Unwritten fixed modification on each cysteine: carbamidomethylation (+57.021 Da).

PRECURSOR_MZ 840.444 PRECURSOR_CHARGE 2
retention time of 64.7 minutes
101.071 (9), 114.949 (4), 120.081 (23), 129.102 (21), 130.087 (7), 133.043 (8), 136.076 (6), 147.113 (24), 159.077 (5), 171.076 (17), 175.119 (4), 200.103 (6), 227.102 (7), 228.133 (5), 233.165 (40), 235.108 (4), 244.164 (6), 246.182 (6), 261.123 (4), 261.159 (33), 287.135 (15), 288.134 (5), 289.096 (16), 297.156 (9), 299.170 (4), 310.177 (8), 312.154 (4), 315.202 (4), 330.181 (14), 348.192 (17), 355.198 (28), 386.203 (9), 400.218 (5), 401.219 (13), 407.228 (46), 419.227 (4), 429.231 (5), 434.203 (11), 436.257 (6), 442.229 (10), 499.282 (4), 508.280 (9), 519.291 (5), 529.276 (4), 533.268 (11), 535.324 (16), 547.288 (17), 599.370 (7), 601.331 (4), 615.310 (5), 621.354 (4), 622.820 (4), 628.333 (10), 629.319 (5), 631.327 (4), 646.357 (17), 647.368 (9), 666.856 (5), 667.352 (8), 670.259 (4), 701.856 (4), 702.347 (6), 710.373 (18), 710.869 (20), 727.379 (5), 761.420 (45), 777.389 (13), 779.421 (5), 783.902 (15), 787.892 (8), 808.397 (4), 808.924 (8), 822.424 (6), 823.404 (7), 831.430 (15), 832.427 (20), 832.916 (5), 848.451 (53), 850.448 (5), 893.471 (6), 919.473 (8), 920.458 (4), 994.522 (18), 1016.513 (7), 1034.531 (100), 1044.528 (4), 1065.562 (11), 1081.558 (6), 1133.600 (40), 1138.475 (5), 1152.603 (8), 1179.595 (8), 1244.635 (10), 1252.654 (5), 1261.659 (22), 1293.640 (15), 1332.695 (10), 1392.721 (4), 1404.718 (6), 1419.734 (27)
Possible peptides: {"IFSAQVWSPEKPYK": 0.99}
Modifications: none
Formula: C81H118N18O21
Theoretical neutral mass: 1678.8719 Da
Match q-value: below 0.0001
Observed mass: 1678.873 Da
Residues whose order the peaks leave open: none
Assignments: 147.113 y1, 310.177 y2, 407.228 y3, 535.324 y4, 761.420 y6, 848.451 y7, 1034.531 y8, 1133.600 y9, 1261.659 y10, 631.327 y10(2+), 1332.695 y11, 666.856 y11(2+), 1419.734 y12, 710.373 y12(2+), 783.902 y13(2+), 261.159 b2, 348.192 b3, 419.227 b4, 547.288 b5, 646.357 b6, 919.473 b8, 1016.513 b9, 129.102 y1-H2O, 130.087 y1-NH3, 1244.635 y10-NH3, 622.820 y10-NH3(2+), 701.856 y12-NH3(2+), 330.181 b3-H2O, 401.219 b4-H2O, 529.276 b5-H2O, 628.333 b11-H2O(2+), 233.165 a2, 519.291 a5, 159.077 internal-SA, 200.103 internal-AQ, 227.102 internal-PE, 228.133 internal-QV, 235.108 internal-FS, 261.123 internal-PY, 287.135 internal-SAQ, 299.170 internal-AQV, 355.198 internal-PEK, 386.203 internal-SAQV, 434.203 internal-FSAQ, 442.229 internal-SPEK, 615.310 internal-PEKPY, 101.071 imm Q, 120.081 imm F, 136.076 imm Y, 667.352 y11(2+) iso1, 710.869 y12(2+) iso1

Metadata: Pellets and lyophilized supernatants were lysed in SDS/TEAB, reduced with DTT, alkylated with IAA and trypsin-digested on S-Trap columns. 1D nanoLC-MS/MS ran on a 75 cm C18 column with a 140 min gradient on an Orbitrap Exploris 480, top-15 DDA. The protein sample was treated with trypsin for digestion. Instrument: Orbitrap Exploris 480; fragmentation: HCD.